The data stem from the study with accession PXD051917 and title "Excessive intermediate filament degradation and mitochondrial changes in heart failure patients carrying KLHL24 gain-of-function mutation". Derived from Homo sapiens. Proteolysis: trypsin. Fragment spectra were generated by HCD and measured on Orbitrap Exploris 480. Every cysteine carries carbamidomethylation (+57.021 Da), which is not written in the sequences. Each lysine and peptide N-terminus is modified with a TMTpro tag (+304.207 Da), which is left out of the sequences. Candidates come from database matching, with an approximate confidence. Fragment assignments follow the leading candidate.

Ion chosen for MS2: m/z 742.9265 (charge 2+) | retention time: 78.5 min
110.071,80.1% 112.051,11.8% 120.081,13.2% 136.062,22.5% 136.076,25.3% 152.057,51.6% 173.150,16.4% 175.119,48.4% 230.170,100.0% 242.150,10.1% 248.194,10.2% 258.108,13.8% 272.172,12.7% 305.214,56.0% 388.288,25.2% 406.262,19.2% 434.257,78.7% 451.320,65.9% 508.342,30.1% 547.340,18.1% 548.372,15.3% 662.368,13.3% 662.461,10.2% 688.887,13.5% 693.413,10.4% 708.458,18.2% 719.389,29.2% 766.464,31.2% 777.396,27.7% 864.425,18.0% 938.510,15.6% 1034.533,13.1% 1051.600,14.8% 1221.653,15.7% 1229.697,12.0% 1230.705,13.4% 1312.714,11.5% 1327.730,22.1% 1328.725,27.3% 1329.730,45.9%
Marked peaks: y(1)+ = 451.320 | y(2)+ = 508.342 | y(4)+ = 708.458 | y(6)+ = 938.510 | y(7)+ = 1051.600 | b(1)+ = 434.257 | b(2)+ = 547.340 | b(3)+ = 662.368 | b(4)+ = 777.396 | b(5)+ = 864.425 | b(7)+ = 1034.533 | a(1)+ = 406.262 | cleaved tag = 305.214
Call: EIDDSIGK
ID confidence: 0.99
Modifications: only the fixed ones
Elemental formula: C52[13C]14H111N11[15N]4O22
Calculated mass: 1483.8379 Da
Error: +0.4 ppm
Matched intensity: 36%
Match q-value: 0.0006
Source protein: N-acetylgalactosamine-6-sulfatase (GALNS, P34059)
Location: 260-267
Protein's organism: Homo sapiens
Observed mass: 1483.838 Da
Order taken from the database: none